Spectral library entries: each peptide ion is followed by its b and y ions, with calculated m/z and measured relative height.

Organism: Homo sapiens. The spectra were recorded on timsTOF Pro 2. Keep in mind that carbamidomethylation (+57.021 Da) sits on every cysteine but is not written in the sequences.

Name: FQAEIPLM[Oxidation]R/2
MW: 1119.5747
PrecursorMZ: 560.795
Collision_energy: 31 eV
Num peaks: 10
276.13 52 b2
347.17 59 b3
476.21 100 b4
532.29 58 y4
589.30 86 b5
645.38 55 y5
774.42 53 y6
845.45 70 y7
946.47 24 b8
973.51 20 y8

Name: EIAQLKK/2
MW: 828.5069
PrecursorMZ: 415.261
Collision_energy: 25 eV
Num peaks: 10
243.13 13 b2
275.21 9 y2
314.17 4 b3
388.29 13 y3
442.23 8 b4
516.35 27 y4
555.31 5 b5
587.39 100 y5
683.41 9 b6
700.47 16 y6

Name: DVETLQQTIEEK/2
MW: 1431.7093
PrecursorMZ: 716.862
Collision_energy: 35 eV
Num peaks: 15
276.16 34 y2
344.15 47 b3
405.20 100 y3
445.19 38 b4
518.28 63 y4
558.28 43 b5
619.33 65 y5
686.34 55 b6
747.39 67 y6
814.39 24 b7
875.45 23 y7
988.53 35 y8
1028.53 41 b9
1089.58 50 y9
1218.62 27 y10

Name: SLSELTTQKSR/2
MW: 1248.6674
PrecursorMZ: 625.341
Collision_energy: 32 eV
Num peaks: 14
262.15 8 y2
288.16 30 b3
390.25 39 y3
417.20 46 b4
518.30 18 y4
530.28 26 b5
619.35 74 y5
631.33 30 b6
720.40 65 y6
732.38 10 b7
833.48 100 y7
860.44 16 b8
962.53 13 y8
1049.56 79 y9

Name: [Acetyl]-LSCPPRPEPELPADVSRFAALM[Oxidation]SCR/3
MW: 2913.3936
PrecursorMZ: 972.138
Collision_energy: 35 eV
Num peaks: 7
243.13 48 b2
597.27 16 b5
753.37 59 b6
971.44 53 y8
972.49 100 b17++
1081.52 24 y19++
1081.54 46 b19++

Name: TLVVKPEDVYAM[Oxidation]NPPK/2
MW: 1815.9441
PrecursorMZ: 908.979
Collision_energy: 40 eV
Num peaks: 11
314.21 65 b3
341.22 100 y3
413.28 71 b4
541.37 85 b5
673.33 62 y6
836.40 77 y7
882.49 71 b8
935.47 31 y8
981.56 59 b9
1276.59 55 y11
1404.68 15 y12

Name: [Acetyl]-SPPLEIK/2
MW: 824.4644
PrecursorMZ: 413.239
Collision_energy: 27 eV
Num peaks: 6
260.20 11 y2
389.24 15 y3
437.24 26 b4
502.32 24 y4
599.38 100 y5
696.43 19 y6

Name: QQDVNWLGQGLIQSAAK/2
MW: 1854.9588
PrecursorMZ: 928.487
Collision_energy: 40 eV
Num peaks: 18
289.19 14 y3
372.15 24 b3
376.22 57 y4
471.22 39 b4
504.28 47 y5
585.26 45 b5
617.36 43 y6
730.45 41 y7
771.34 34 b6
787.47 100 y8
884.43 18 b7
915.53 43 y9
972.55 83 y10
1069.51 57 b9
1085.63 69 y11
1239.61 45 b11
1271.71 18 y12
1385.75 34 y13

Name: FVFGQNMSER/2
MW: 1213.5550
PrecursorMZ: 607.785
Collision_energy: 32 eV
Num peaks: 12
247.14 49 b2
304.16 30 y2
391.19 46 y3
394.21 24 b3
522.23 18 y4
579.29 8 b5
636.28 13 y5
764.34 23 y6
821.36 100 y7
824.38 7 b7
968.43 95 y8
1067.49 14 y9

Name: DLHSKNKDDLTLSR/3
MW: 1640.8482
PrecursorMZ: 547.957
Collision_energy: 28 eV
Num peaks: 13
262.15 65 y2
366.18 34 b3
375.24 41 y3
474.26 47 y8++
476.28 18 y4
527.25 100 b9++
581.30 37 b5
589.37 53 y5
595.33 38 y10++
638.85 77 y11++
704.39 34 y6
707.38 58 y12++
819.42 45 y7

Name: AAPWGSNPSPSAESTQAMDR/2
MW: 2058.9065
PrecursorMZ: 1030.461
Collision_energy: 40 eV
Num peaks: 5
620.28 92 y5
684.31 100 b7
1192.53 62 y11
1252.56 84 b13
1376.61 62 y13

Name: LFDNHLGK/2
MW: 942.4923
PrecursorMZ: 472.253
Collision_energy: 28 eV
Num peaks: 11
261.16 34 b2
317.22 9 y3
376.19 31 b3
454.28 18 y4
490.23 16 b4
568.32 21 y5
627.29 56 b5
683.35 100 y6
740.37 10 b6
797.39 30 b7
830.42 73 y7